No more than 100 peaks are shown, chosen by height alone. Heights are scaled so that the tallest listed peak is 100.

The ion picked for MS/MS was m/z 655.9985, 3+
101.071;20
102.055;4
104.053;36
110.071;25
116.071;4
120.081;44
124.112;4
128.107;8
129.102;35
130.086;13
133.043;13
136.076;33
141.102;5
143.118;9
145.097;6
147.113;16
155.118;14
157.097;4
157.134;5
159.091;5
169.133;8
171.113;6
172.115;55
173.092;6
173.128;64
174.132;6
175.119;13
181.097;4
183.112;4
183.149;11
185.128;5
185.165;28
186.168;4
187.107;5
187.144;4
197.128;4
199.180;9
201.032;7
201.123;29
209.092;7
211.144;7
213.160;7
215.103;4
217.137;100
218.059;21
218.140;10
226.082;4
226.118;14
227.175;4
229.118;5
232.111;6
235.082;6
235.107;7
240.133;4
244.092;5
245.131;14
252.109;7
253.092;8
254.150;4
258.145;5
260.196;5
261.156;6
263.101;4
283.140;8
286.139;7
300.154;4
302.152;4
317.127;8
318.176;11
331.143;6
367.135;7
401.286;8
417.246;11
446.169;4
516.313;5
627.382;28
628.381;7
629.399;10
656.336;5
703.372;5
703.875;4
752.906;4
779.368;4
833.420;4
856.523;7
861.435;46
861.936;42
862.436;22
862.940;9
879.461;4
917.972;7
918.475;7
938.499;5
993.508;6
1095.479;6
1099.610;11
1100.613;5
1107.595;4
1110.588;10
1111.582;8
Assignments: Imm-M = 104.053, Imm-H = 110.071, y1-H2O+ = 129.102, y1-NH3+ = 130.086, Imm-C(cam) = 133.043, y1+ = 147.113, a2+ = 217.137, a2+ M+1 = 218.140, b2+ = 245.131, y2+ = 261.156, int. VAD = 286.139, int. ADI = 300.154, b3+ = 302.152, int. GC(+57.02)V = 317.127, y3+ = 318.176, int. IGC(+57.02) = 331.143, int. NHD = 367.135, y4+ = 417.246, int. C(+57.02)VAD = 446.169, y6+ = 627.382, y6+ M+1 = 628.381, y13++ = 703.372, y13++ M+1 = 703.875, y14++ = 752.906, y16++ = 861.435, y16++ M+1 = 861.936, y16++ M+2 = 862.436, y16++ M+3 = 862.940, y8+ = 879.461, y17++ = 917.972, y17++ M+1 = 918.475, y9+ = 993.508
Interpretation: MIGC(+57.02)VADIINHDPIVGNK - very high
PTMs: carbamidomethylation on C4; Chemical formula: C84H140N24O26S2; Calculated mass: 1964.9812 Da; Error: -3.8 ppm; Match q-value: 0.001; Protein match: Alpha-1,4 glucan phosphorylase (bma-pygl-1, A0A0K0JKZ9); Protein positions: 626-643; Species: Brugia malayi; Stretches of unproven order: A6-I9, H11-D12, P13-I14

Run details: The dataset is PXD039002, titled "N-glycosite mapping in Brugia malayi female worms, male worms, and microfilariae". The sample originates from Brugia malayi. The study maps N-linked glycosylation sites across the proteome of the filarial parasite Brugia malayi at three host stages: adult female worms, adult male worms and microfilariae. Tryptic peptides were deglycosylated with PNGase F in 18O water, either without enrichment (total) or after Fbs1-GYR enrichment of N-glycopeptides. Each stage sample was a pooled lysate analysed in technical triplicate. Conditions of this sample: material: microfilariae; time: microfilariae; treatment: PNGase F deglycosylation in 18O water; extract: total tryptic peptides (no enrichment). Peptides were produced with trypsin as the protease. For these measurements the instrument was Q Exactive and fragmentation was done by HCD.